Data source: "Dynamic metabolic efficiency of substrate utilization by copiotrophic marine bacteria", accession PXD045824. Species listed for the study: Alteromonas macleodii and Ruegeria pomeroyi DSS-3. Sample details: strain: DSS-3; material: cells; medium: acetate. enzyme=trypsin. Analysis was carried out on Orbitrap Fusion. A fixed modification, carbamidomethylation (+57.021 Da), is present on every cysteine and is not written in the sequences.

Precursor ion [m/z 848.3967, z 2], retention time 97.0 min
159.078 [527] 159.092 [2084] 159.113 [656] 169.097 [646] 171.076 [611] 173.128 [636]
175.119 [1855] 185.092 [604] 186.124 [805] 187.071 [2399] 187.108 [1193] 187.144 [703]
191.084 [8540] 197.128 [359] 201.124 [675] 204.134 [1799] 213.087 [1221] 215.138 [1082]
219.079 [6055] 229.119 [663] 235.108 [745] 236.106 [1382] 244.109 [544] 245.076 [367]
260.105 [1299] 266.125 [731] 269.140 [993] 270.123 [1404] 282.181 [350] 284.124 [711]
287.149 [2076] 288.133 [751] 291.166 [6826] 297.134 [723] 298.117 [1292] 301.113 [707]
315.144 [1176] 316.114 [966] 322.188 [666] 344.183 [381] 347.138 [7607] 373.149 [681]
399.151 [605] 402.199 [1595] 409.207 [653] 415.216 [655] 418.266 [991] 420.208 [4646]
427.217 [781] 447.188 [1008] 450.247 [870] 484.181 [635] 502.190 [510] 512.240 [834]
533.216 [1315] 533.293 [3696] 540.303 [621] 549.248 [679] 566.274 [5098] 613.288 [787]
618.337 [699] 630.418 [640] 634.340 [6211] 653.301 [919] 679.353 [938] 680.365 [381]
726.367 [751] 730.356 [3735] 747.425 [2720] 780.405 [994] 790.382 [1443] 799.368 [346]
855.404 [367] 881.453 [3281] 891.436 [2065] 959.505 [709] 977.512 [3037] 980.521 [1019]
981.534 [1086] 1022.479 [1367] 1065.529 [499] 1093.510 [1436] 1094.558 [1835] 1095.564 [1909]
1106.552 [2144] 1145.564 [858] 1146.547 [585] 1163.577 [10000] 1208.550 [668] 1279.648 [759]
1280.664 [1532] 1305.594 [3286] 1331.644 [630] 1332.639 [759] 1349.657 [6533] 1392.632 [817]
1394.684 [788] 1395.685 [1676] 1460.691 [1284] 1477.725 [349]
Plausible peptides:
1) SMQWGEETLTLESGK	high
Modifications: none | Monoisotopic mass: 1694.7822 Da | Mass error: -1.9 ppm | Measured neutral mass: 1694.779 Da | Residues the ladder does not order: S1-M2, E7-T8, G14-K15
Matched peaks: 159.078 internal-GE-CO, 159.092 imm(W), 186.124 y2-H2O+, 187.071 internal-GE, 187.108 y2-NH3+, 187.144 internal-TL-CO, 191.084 a2+, 197.128 internal-TL-H2O, 204.134 y2+, 215.138 internal-TL, 219.079 b2+, 244.109 internal-WG, 260.105 internal-MQ, 287.149 internal-QW-CO, 291.166 y3+, 315.144 internal-QW, 316.114 internal-GEE, 344.183 internal-ETL, 347.138 b3+, 373.149 internal-WGE, 402.199 y4-H2O+, 420.208 y4+, 502.190 internal-WGEE, 533.216 b4+, 533.293 y5+, 634.340 y6+, 730.356 y13-H2O++, 747.425 y7+, 959.505 y9-H2O+, 977.512 y9+, 1106.552 y10+, 1145.564 y11-H2O+, 1146.547 y11-NH3+, 1163.577 y11+, 1331.644 y12-H2O+, 1332.639 y12-NH3+, 1349.657 y12+, 1460.691 y13-NH3+, 1477.725 y13+
Likely interfering peptide: VSIDGQNVTTLPMYR (2+, m/z 847.43): 175.119 y1+, 415.216 b4+, 566.274 y4+, 679.353 y5+, 780.405 y6+, 881.453 y7+, 980.521 y8+, 1094.558 y9+, 1279.648 y11+